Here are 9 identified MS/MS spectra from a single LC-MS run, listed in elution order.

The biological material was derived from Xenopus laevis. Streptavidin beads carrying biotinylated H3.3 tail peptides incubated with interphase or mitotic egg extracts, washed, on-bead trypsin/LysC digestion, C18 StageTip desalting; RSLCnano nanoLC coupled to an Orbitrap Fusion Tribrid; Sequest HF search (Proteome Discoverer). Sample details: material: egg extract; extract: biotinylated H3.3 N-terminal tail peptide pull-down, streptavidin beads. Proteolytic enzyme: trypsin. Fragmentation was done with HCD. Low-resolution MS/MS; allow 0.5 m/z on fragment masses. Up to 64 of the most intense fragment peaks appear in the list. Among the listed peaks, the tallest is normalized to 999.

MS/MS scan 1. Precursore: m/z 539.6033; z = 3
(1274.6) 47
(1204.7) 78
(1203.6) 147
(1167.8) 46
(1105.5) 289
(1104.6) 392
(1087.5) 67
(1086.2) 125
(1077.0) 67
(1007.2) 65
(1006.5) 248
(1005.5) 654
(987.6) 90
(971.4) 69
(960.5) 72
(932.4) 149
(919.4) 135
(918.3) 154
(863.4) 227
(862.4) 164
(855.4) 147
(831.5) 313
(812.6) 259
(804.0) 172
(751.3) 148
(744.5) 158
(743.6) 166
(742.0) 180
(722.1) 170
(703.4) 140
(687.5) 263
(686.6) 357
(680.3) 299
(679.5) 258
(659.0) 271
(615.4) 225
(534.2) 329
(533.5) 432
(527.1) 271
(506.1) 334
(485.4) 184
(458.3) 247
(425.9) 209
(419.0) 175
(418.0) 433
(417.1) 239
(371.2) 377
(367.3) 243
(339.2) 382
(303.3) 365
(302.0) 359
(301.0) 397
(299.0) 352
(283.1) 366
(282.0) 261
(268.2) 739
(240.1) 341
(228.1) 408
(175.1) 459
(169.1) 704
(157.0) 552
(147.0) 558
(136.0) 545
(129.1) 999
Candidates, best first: {"SSAPAVVSSTDMLHSK": "very high, 99%"}
Modifications: none
Chemical formula: C67H113N19O25S
Bond coverage: 10 of 15
Assignments:
(1274.6) 47 y12
(1204.7) 78 y11 M+1
(1203.6) 147 y11
(1167.8) 46 unassigned
(1105.5) 289 y10 M+1
(1104.6) 392 y10
(1087.5) 67 y10-NH3
(1086.2) 125 unassigned
(1077.0) 67 unassigned
(1007.2) 65 unassigned
(1006.5) 248 y9 M+1
(1005.5) 654 y9
(987.6) 90 unassigned
(971.4) 69 unassigned
(960.5) 72 unassigned
(932.4) 149 unassigned
(919.4) 135 unassigned
(918.3) 154 y8
(863.4) 227 unassigned
(862.4) 164 unassigned
(855.4) 147 unassigned
(831.5) 313 y7
(812.6) 259 unassigned
(804.0) 172 unassigned
(751.3) 148 unassigned
(744.5) 158 unassigned
(743.6) 166 unassigned
(742.0) 180 unassigned
(722.1) 170 y14++
(703.4) 140 unassigned
(687.5) 263 unassigned
(686.6) 357 y13++
(680.3) 299 unassigned
(679.5) 258 unassigned
(659.0) 271 unassigned
(615.4) 225 y5
(534.2) 329 unassigned
(533.5) 432 unassigned
(527.1) 271 unassigned
(506.1) 334 unassigned
(485.4) 184 unassigned
(458.3) 247 unassigned
(425.9) 209 y12+++
(419.0) 175 unassigned
(418.0) 433 unassigned
(417.1) 239 unassigned
(371.2) 377 y3
(367.3) 243 unassigned
(339.2) 382 unassigned
(303.3) 365 unassigned
(302.0) 359 unassigned
(301.0) 397 unassigned
(299.0) 352 unassigned
(283.1) 366 unassigned
(282.0) 261 unassigned
(268.2) 739 unassigned
(240.1) 341 unassigned
(228.1) 408 b3-H2O
(175.1) 459 b2
(169.1) 704 unassigned
(157.0) 552 unassigned
(147.0) 558 y1 or a2
(136.0) 545 unassigned
(129.1) 999 y1-H2O

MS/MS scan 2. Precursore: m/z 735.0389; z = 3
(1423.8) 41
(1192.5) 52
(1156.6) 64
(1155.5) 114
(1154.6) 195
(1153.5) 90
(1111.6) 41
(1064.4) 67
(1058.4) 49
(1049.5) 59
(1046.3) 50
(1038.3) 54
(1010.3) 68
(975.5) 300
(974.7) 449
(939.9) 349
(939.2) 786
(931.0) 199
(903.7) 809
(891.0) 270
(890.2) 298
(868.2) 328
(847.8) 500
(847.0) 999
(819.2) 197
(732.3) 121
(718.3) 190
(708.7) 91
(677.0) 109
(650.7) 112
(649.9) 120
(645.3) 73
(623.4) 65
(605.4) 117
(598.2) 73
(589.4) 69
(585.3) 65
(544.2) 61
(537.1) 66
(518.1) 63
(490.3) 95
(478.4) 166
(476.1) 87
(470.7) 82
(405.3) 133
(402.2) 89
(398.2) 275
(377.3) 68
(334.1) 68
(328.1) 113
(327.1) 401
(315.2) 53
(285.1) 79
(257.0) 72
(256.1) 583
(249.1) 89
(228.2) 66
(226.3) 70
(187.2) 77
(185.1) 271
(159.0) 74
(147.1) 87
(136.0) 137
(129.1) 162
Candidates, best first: {"[+42.0106]-AAAAAIGGRPNYYGNEGGRAPK": "high, 90%"}
Modifications: acetylation on the N-terminus
Chemical formula: C95H147N31O30
Bond coverage: 8 of 21
From protein: Heterogeneous nuclear ribonucleoprotein L (hnrnpl.L, A0A1L8F917)
Species: Xenopus laevis
Assignments:
(1423.8) 41 unassigned
(1192.5) 52 unassigned
(1156.6) 64 unassigned
(1155.5) 114 unassigned
(1154.6) 195 unassigned
(1153.5) 90 unassigned
(1111.6) 41 unassigned
(1064.4) 67 unassigned
(1058.4) 49 unassigned
(1049.5) 59 unassigned
(1046.3) 50 unassigned
(1038.3) 54 unassigned
(1010.3) 68 y20++
(975.5) 300 unassigned
(974.7) 449 y19++
(939.9) 349 unassigned
(939.2) 786 y18++
(931.0) 199 unassigned
(903.7) 809 y17++
(891.0) 270 unassigned
(890.2) 298 unassigned
(868.2) 328 unassigned
(847.8) 500 unassigned
(847.0) 999 y16++
(819.2) 197 unassigned
(732.3) 121 unassigned
(718.3) 190 unassigned
(708.7) 91 unassigned
(677.0) 109 unassigned
(650.7) 112 unassigned
(649.9) 120 y19+++
(645.3) 73 unassigned
(623.4) 65 unassigned
(605.4) 117 unassigned
(598.2) 73 unassigned
(589.4) 69 unassigned
(585.3) 65 y6
(544.2) 61 unassigned
(537.1) 66 unassigned
(518.1) 63 unassigned
(490.3) 95 unassigned
(478.4) 166 unassigned
(476.1) 87 unassigned
(470.7) 82 unassigned
(405.3) 133 unassigned
(402.2) 89 unassigned
(398.2) 275 b5
(377.3) 68 unassigned
(334.1) 68 unassigned
(328.1) 113 unassigned
(327.1) 401 b4
(315.2) 53 y3
(285.1) 79 unassigned
(257.0) 72 unassigned
(256.1) 583 b3
(249.1) 89 unassigned
(228.2) 66 a3
(226.3) 70 y2-H2O
(187.2) 77 unassigned
(185.1) 271 b2
(159.0) 74 unassigned
(147.1) 87 y1
(136.0) 137 immonium Y
(129.1) 162 y1-H2O

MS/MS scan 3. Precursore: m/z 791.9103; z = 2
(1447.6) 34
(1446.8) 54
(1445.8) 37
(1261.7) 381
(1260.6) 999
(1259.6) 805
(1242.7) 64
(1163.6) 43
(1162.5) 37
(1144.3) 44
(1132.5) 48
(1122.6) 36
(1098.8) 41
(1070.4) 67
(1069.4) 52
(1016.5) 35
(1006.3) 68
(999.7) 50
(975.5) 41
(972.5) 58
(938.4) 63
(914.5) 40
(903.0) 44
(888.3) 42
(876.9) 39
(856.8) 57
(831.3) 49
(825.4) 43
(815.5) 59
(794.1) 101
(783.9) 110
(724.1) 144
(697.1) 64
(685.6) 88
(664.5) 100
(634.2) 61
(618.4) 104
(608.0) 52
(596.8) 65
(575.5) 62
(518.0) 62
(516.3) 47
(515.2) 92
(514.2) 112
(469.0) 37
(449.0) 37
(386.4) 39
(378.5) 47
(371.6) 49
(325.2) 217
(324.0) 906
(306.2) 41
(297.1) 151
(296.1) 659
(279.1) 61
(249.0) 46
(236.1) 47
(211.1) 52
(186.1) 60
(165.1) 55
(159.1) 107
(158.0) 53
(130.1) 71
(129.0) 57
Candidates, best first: {"HWPFTVVSDGGRPK": "high, 90%"}
Modifications: none
Chemical formula: C73H107N21O19
Bond coverage: 6 of 13
Assignments:
(1447.6) 34 unassigned
(1446.8) 54 unassigned
(1445.8) 37 y13
(1261.7) 381 unassigned
(1260.6) 999 unassigned
(1259.6) 805 y12
(1242.7) 64 y12-NH3
(1163.6) 43 unassigned
(1162.5) 37 y11
(1144.3) 44 unassigned
(1132.5) 48 unassigned
(1122.6) 36 unassigned
(1098.8) 41 unassigned
(1070.4) 67 unassigned
(1069.4) 52 b9
(1016.5) 35 unassigned
(1006.3) 68 unassigned
(999.7) 50 unassigned
(975.5) 41 unassigned
(972.5) 58 unassigned
(938.4) 63 unassigned
(914.5) 40 y9
(903.0) 44 unassigned
(888.3) 42 unassigned
(876.9) 39 unassigned
(856.8) 57 unassigned
(831.3) 49 unassigned
(825.4) 43 unassigned
(815.5) 59 y8
(794.1) 101 unassigned
(783.9) 110 parent-NH3++
(724.1) 144 unassigned
(697.1) 64 unassigned
(685.6) 88 unassigned
(664.5) 100 unassigned
(634.2) 61 unassigned
(618.4) 104 unassigned
(608.0) 52 unassigned
(596.8) 65 unassigned
(575.5) 62 unassigned
(518.0) 62 unassigned
(516.3) 47 unassigned
(515.2) 92 unassigned
(514.2) 112 y5
(469.0) 37 unassigned
(449.0) 37 unassigned
(386.4) 39 unassigned
(378.5) 47 unassigned
(371.6) 49 unassigned
(325.2) 217 unassigned
(324.0) 906 b2
(306.2) 41 b2-H2O
(297.1) 151 unassigned
(296.1) 659 a2
(279.1) 61 unassigned
(249.0) 46 unassigned
(236.1) 47 unassigned
(211.1) 52 unassigned
(186.1) 60 unassigned
(165.1) 55 unassigned
(159.1) 107 immonium W
(158.0) 53 unassigned
(130.1) 71 y1-NH3
(129.0) 57 y1-H2O

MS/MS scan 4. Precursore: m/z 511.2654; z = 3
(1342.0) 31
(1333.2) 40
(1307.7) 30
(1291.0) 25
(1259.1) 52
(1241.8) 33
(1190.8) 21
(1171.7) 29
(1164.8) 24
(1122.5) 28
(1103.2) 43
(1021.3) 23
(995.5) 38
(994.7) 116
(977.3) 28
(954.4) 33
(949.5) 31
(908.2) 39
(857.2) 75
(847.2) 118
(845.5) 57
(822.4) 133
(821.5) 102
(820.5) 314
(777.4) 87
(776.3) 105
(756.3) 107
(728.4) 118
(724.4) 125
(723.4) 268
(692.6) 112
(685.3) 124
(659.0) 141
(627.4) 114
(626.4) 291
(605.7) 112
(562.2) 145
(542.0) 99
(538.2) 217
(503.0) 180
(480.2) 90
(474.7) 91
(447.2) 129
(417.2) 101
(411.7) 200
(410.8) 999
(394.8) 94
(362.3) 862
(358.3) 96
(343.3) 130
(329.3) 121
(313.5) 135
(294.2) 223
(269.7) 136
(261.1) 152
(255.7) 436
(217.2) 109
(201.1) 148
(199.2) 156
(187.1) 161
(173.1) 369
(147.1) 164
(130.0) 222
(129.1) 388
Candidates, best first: {"RHPFFATIDWNK": "very high, 99%"}
Modifications: none
Chemical formula: C73H102N20O17
Bond coverage: 8 of 11
Assignments:
(1342.0) 31 unassigned
(1333.2) 40 unassigned
(1307.7) 30 unassigned
(1291.0) 25 unassigned
(1259.1) 52 unassigned
(1241.8) 33 unassigned
(1190.8) 21 unassigned
(1171.7) 29 unassigned
(1164.8) 24 unassigned
(1122.5) 28 unassigned
(1103.2) 43 unassigned
(1021.3) 23 unassigned
(995.5) 38 unassigned
(994.7) 116 unassigned
(977.3) 28 unassigned
(954.4) 33 unassigned
(949.5) 31 unassigned
(908.2) 39 unassigned
(857.2) 75 unassigned
(847.2) 118 unassigned
(845.5) 57 unassigned
(822.4) 133 unassigned
(821.5) 102 unassigned
(820.5) 314 unassigned
(777.4) 87 unassigned
(776.3) 105 y6
(756.3) 107 b6
(728.4) 118 unassigned
(724.4) 125 unassigned
(723.4) 268 unassigned
(692.6) 112 unassigned
(685.3) 124 b5
(659.0) 141 unassigned
(627.4) 114 unassigned
(626.4) 291 unassigned
(605.7) 112 unassigned
(562.2) 145 y4
(542.0) 99 unassigned
(538.2) 217 b4
(503.0) 180 unassigned
(480.2) 90 unassigned
(474.7) 91 unassigned
(447.2) 129 y3
(417.2) 101 unassigned
(411.7) 200 unassigned
(410.8) 999 unassigned
(394.8) 94 unassigned
(362.3) 862 unassigned
(358.3) 96 unassigned
(343.3) 130 b5++
(329.3) 121 unassigned
(313.5) 135 unassigned
(294.2) 223 b2
(269.7) 136 b4++
(261.1) 152 y2
(255.7) 436 unassigned
(217.2) 109 unassigned
(201.1) 148 unassigned
(199.2) 156 unassigned
(187.1) 161 unassigned
(173.1) 369 unassigned
(147.1) 164 y1
(130.0) 222 unassigned
(129.1) 388 a1 or y1-H2O

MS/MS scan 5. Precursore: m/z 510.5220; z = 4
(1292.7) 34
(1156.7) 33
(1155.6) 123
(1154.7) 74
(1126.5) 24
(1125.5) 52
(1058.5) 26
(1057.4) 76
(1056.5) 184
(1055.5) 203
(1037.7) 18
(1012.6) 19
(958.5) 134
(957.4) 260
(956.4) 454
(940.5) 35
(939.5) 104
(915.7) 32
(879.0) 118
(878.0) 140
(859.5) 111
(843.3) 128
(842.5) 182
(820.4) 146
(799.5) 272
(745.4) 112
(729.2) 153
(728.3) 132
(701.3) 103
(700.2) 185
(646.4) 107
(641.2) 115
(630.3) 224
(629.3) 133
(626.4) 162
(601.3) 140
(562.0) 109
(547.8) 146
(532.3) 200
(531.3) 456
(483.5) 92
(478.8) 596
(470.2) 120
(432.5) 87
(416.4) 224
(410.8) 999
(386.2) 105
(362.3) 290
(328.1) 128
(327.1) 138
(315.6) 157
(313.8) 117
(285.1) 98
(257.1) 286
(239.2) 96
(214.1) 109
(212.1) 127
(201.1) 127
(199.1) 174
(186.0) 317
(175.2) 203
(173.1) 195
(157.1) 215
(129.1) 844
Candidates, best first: {"AGGVASGFTHVVPNDVDIKR": "very high, 99%"}
Modifications: none
Chemical formula: C89H143N27O28
Bond coverage: 14 of 19
Assignments:
(1292.7) 34 unassigned
(1156.7) 33 unassigned
(1155.6) 123 unassigned
(1154.7) 74 y10
(1126.5) 24 unassigned
(1125.5) 52 unassigned
(1058.5) 26 unassigned
(1057.4) 76 unassigned
(1056.5) 184 unassigned
(1055.5) 203 y9
(1037.7) 18 unassigned
(1012.6) 19 unassigned
(958.5) 134 unassigned
(957.4) 260 y8 M+1
(956.4) 454 y8
(940.5) 35 unassigned
(939.5) 104 unassigned
(915.7) 32 unassigned
(879.0) 118 unassigned
(878.0) 140 y16++
(859.5) 111 y7
(843.3) 128 unassigned
(842.5) 182 y15++
(820.4) 146 unassigned
(799.5) 272 unassigned
(745.4) 112 y6
(729.2) 153 unassigned
(728.3) 132 y6-NH3
(701.3) 103 unassigned
(700.2) 185 unassigned
(646.4) 107 y11++
(641.2) 115 unassigned
(630.3) 224 y5
(629.3) 133 b8-H2O
(626.4) 162 unassigned
(601.3) 140 unassigned
(562.0) 109 y15+++
(547.8) 146 unassigned
(532.3) 200 y4 M+1
(531.3) 456 y4
(483.5) 92 unassigned
(478.8) 596 y8++
(470.2) 120 unassigned
(432.5) 87 unassigned
(416.4) 224 y3
(410.8) 999 unassigned
(386.2) 105 unassigned
(362.3) 290 unassigned
(328.1) 128 unassigned
(327.1) 138 unassigned
(315.6) 157 unassigned
(313.8) 117 unassigned
(285.1) 98 b4
(257.1) 286 a4
(239.2) 96 unassigned
(214.1) 109 unassigned
(212.1) 127 unassigned
(201.1) 127 unassigned
(199.1) 174 unassigned
(186.0) 317 b3
(175.2) 203 y1
(173.1) 195 unassigned
(157.1) 215 y1-H2O
(129.1) 844 b2

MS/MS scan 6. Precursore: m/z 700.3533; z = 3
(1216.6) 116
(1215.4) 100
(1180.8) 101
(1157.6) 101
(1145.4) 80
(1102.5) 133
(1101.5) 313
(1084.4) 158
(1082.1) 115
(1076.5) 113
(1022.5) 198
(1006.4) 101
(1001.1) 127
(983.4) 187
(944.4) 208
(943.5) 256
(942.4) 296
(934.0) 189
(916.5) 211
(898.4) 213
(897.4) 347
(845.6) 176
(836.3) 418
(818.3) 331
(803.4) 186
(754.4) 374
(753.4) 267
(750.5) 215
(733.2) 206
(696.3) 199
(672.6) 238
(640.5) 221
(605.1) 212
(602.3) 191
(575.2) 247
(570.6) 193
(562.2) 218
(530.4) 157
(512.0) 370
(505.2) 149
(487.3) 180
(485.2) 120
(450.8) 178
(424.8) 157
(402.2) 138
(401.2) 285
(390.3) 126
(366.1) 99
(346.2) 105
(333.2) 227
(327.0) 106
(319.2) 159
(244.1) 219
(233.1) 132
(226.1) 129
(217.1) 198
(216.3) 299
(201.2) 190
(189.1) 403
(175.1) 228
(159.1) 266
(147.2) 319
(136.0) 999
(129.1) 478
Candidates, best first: {"SENRFGVSEAITSEKM[+15.9949]VAK": "very high, 99%"}
Modifications: oxidation on M16
Chemical formula: C88H147N25O32S
Bond coverage: 8 of 18
From protein: Titin (LOC108701391, A0A8J1LRF8)
Species: Xenopus laevis
Assignments:
(1216.6) 116 unassigned
(1215.4) 100 unassigned
(1180.8) 101 unassigned
(1157.6) 101 unassigned
(1145.4) 80 unassigned
(1102.5) 133 unassigned
(1101.5) 313 unassigned
(1084.4) 158 unassigned
(1082.1) 115 unassigned
(1076.5) 113 unassigned
(1022.5) 198 y9
(1006.4) 101 b9 or y18++
(1001.1) 127 unassigned
(983.4) 187 unassigned
(944.4) 208 unassigned
(943.5) 256 unassigned
(942.4) 296 y17++
(934.0) 189 unassigned
(916.5) 211 unassigned
(898.4) 213 unassigned
(897.4) 347 unassigned
(845.6) 176 unassigned
(836.3) 418 unassigned
(818.3) 331 b15++
(803.4) 186 unassigned
(754.4) 374 b14++
(753.4) 267 unassigned
(750.5) 215 unassigned
(733.2) 206 unassigned
(696.3) 199 unassigned
(672.6) 238 unassigned
(640.5) 221 unassigned
(605.1) 212 unassigned
(602.3) 191 unassigned
(575.2) 247 y5-NH3
(570.6) 193 unassigned
(562.2) 218 unassigned
(530.4) 157 b10-H2O++
(512.0) 370 y9++
(505.2) 149 unassigned
(487.3) 180 b4
(485.2) 120 unassigned
(450.8) 178 unassigned
(424.8) 157 unassigned
(402.2) 138 unassigned
(401.2) 285 unassigned
(390.3) 126 unassigned
(366.1) 99 unassigned
(346.2) 105 b6++
(333.2) 227 unassigned
(327.0) 106 unassigned
(319.2) 159 unassigned
(244.1) 219 b4++
(233.1) 132 unassigned
(226.1) 129 unassigned
(217.1) 198 unassigned
(216.3) 299 unassigned
(201.2) 190 y2-NH3
(189.1) 403 a2
(175.1) 228 unassigned
(159.1) 266 y3++
(147.2) 319 y1
(136.0) 999 unassigned
(129.1) 478 y1-H2O

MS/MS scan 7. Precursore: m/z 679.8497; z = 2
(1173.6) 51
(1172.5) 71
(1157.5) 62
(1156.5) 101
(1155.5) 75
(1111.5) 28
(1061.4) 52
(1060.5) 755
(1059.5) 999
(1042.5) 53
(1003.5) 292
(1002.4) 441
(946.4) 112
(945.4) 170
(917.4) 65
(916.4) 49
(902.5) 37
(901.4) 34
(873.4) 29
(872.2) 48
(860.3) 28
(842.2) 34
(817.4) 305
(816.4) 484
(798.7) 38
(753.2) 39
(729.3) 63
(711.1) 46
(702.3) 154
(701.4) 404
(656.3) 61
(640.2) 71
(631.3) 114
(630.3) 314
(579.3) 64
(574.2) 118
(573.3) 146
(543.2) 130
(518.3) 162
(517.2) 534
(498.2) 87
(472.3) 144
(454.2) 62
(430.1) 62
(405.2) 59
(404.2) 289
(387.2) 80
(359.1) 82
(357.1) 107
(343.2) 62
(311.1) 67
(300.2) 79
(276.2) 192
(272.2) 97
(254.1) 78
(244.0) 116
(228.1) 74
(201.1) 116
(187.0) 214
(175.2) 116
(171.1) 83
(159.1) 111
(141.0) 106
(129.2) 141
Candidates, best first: {"ADLGGEDAILQTR": "very high, 99%"}
Modifications: none
Chemical formula: C56H95N17O22
Bond coverage: 11 of 12
Assignments:
(1173.6) 51 y11 M+1
(1172.5) 71 y11
(1157.5) 62 unassigned
(1156.5) 101 a12
(1155.5) 75 y11-NH3
(1111.5) 28 unassigned
(1061.4) 52 unassigned
(1060.5) 755 y10 M+1
(1059.5) 999 y10
(1042.5) 53 y10-NH3
(1003.5) 292 y9 M+1
(1002.4) 441 y9
(946.4) 112 y8 M+1
(945.4) 170 y8
(917.4) 65 unassigned
(916.4) 49 unassigned
(902.5) 37 unassigned
(901.4) 34 unassigned
(873.4) 29 unassigned
(872.2) 48 unassigned
(860.3) 28 unassigned
(842.2) 34 b9
(817.4) 305 y7 M+1
(816.4) 484 y7
(798.7) 38 unassigned
(753.2) 39 unassigned
(729.3) 63 b8
(711.1) 46 unassigned
(702.3) 154 y6 M+1
(701.4) 404 y6
(656.3) 61 unassigned
(640.2) 71 b7-H2O
(631.3) 114 y5 M+1
(630.3) 314 y5
(579.3) 64 unassigned
(574.2) 118 unassigned
(573.3) 146 unassigned
(543.2) 130 b6
(518.3) 162 y4 M+1
(517.2) 534 y4
(498.2) 87 unassigned
(472.3) 144 unassigned
(454.2) 62 unassigned
(430.1) 62 unassigned
(405.2) 59 y3 M+1
(404.2) 289 y3
(387.2) 80 y3-NH3
(359.1) 82 unassigned
(357.1) 107 b4
(343.2) 62 unassigned
(311.1) 67 unassigned
(300.2) 79 b3
(276.2) 192 y2
(272.2) 97 a3
(254.1) 78 unassigned
(244.0) 116 unassigned
(228.1) 74 unassigned
(201.1) 116 unassigned
(187.0) 214 b2
(175.2) 116 y1
(171.1) 83 unassigned
(159.1) 111 a2
(141.0) 106 unassigned
(129.2) 141 unassigned

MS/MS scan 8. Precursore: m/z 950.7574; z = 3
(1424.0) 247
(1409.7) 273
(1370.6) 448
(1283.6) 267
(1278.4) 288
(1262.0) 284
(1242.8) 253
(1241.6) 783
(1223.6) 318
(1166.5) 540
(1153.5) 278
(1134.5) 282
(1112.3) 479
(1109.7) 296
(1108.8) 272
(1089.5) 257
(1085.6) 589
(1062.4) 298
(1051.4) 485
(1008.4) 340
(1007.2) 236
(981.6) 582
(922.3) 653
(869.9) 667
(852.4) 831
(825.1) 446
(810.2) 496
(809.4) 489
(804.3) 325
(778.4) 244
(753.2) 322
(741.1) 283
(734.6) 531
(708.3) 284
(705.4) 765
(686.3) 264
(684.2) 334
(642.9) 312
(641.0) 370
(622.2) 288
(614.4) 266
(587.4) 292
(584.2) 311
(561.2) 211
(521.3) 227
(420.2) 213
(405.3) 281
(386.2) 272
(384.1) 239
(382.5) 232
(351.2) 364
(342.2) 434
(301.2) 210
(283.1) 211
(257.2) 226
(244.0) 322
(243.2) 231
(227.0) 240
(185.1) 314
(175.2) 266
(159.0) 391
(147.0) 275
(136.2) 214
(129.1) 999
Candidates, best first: {"HKGDEEILEDNEAEEMETETGLFGK": "very high, 99%"}
Modifications: none
Chemical formula: C119H184N30O49S
Bond coverage: 14 of 24
From protein: Spliceosome associated factor 3, U4/U6 recycling protein (sart3.L, A0A974I575)
Species: Xenopus laevis
Assignments:
(1424.0) 247 unassigned
(1409.7) 273 b12
(1370.6) 448 y12
(1283.6) 267 unassigned
(1278.4) 288 unassigned
(1262.0) 284 unassigned
(1242.8) 253 unassigned
(1241.6) 783 y11
(1223.6) 318 unassigned
(1166.5) 540 b10
(1153.5) 278 unassigned
(1134.5) 282 unassigned
(1112.3) 479 y10
(1109.7) 296 unassigned
(1108.8) 272 unassigned
(1089.5) 257 unassigned
(1085.6) 589 unassigned
(1062.4) 298 unassigned
(1051.4) 485 b9
(1008.4) 340 unassigned
(1007.2) 236 unassigned
(981.6) 582 y9
(922.3) 653 unassigned
(869.9) 667 b15++
(852.4) 831 y8
(825.1) 446 unassigned
(810.2) 496 unassigned
(809.4) 489 b7
(804.3) 325 unassigned
(778.4) 244 unassigned
(753.2) 322 unassigned
(741.1) 283 b13++
(734.6) 531 unassigned
(708.3) 284 unassigned
(705.4) 765 b12++
(686.3) 264 unassigned
(684.2) 334 unassigned
(642.9) 312 unassigned
(641.0) 370 b11++
(622.2) 288 y6
(614.4) 266 unassigned
(587.4) 292 unassigned
(584.2) 311 b10++
(561.2) 211 unassigned
(521.3) 227 y5
(420.2) 213 b4-H2O
(405.3) 281 b7++
(386.2) 272 unassigned
(384.1) 239 unassigned
(382.5) 232 unassigned
(351.2) 364 y3
(342.2) 434 unassigned
(301.2) 210 unassigned
(283.1) 211 unassigned
(257.2) 226 unassigned
(244.0) 322 unassigned
(243.2) 231 unassigned
(227.0) 240 unassigned
(185.1) 314 unassigned
(175.2) 266 unassigned
(159.0) 391 unassigned
(147.0) 275 y1
(136.2) 214 unassigned
(129.1) 999 y1-H2O

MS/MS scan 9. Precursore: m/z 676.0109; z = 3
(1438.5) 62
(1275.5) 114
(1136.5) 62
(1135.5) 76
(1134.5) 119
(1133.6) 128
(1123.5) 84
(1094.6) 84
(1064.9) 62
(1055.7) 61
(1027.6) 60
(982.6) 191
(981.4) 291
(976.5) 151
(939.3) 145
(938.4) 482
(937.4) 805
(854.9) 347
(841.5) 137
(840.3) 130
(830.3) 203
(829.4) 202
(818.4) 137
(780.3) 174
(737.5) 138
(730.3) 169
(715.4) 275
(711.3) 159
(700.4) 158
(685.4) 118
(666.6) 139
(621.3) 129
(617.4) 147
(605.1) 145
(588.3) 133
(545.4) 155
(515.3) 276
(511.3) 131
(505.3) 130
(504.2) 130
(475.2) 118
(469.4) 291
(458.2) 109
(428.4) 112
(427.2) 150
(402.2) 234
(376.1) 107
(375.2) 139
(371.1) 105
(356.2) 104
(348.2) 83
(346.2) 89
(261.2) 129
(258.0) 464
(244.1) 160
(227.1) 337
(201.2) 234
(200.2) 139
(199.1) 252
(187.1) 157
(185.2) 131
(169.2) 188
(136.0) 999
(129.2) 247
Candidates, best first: {"IIEINFYPVPEAEYSNK": "very high, 99%"}
Modifications: none
Chemical formula: C95H140N20O29
Bond coverage: 10 of 16
Assignments:
(1438.5) 62 unassigned
(1275.5) 114 unassigned
(1136.5) 62 unassigned
(1135.5) 76 unassigned
(1134.5) 119 unassigned
(1133.6) 128 y10
(1123.5) 84 unassigned
(1094.6) 84 unassigned
(1064.9) 62 unassigned
(1055.7) 61 unassigned
(1027.6) 60 unassigned
(982.6) 191 unassigned
(981.4) 291 unassigned
(976.5) 151 unassigned
(939.3) 145 unassigned
(938.4) 482 y8 M+1
(937.4) 805 y8
(854.9) 347 unassigned
(841.5) 137 unassigned
(840.3) 130 y7
(830.3) 203 unassigned
(829.4) 202 unassigned
(818.4) 137 unassigned
(780.3) 174 unassigned
(737.5) 138 unassigned
(730.3) 169 b6
(715.4) 275 unassigned
(711.3) 159 y6
(700.4) 158 unassigned
(685.4) 118 unassigned
(666.6) 139 unassigned
(621.3) 129 unassigned
(617.4) 147 unassigned
(605.1) 145 unassigned
(588.3) 133 unassigned
(545.4) 155 b9++
(515.3) 276 unassigned
(511.3) 131 y4
(505.3) 130 unassigned
(504.2) 130 unassigned
(475.2) 118 unassigned
(469.4) 291 y8++ or b4
(458.2) 109 unassigned
(428.4) 112 unassigned
(427.2) 150 unassigned
(402.2) 234 unassigned
(376.1) 107 unassigned
(375.2) 139 unassigned
(371.1) 105 unassigned
(356.2) 104 b3
(348.2) 83 y3
(346.2) 89 unassigned
(261.2) 129 y2
(258.0) 464 unassigned
(244.1) 160 y2-NH3
(227.1) 337 b2
(201.2) 234 unassigned
(200.2) 139 unassigned
(199.1) 252 a2
(187.1) 157 unassigned
(185.2) 131 unassigned
(169.2) 188 unassigned
(136.0) 999 immonium Y
(129.2) 247 unassigned